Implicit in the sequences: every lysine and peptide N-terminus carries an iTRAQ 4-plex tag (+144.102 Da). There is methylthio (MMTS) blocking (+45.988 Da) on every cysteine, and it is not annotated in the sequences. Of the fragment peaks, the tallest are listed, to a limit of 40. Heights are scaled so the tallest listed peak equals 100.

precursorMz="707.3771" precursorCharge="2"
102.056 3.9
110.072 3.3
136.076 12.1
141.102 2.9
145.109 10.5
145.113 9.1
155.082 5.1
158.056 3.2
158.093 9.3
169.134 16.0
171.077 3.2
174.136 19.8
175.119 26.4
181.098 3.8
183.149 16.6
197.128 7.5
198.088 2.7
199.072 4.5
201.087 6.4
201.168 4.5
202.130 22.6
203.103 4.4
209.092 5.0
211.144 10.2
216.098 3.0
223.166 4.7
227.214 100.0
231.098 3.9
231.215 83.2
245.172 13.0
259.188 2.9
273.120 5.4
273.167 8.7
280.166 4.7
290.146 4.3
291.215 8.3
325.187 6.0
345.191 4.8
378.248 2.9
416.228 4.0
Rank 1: GAPLNTPVTEDR
Confidence in the match: very likely, 90%
Calculated monoisotopic mass: 1412.7381 Da; Intensity explained: 27%; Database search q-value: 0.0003; From protein: Electron transfer flavoprotein-ubiquinone oxidoreductase, mitochondrial (Etfdh, Q921G7); Precursor neutral mass: 1412.740 Da; Residues the ladder does not order: P3-E10
Peaks accounted for:
175.119  y1
202.130  b1
174.136  a1
245.172  a2
145.109  cleaved tag
158.093  y1-NH3
273.167  b2
325.187  int PLN
273.120  y2-NH3
290.146  y2
102.056  E immonium

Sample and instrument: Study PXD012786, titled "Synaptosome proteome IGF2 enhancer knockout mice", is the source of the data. Material from Mus musculus was analysed. The sample: strain: 129S1 background; material: striatal synaptosomes; itraq channels: wild type and Igf2 enhancer knockout striatum pools. Digested with trypsin. Instrument: Q Exactive.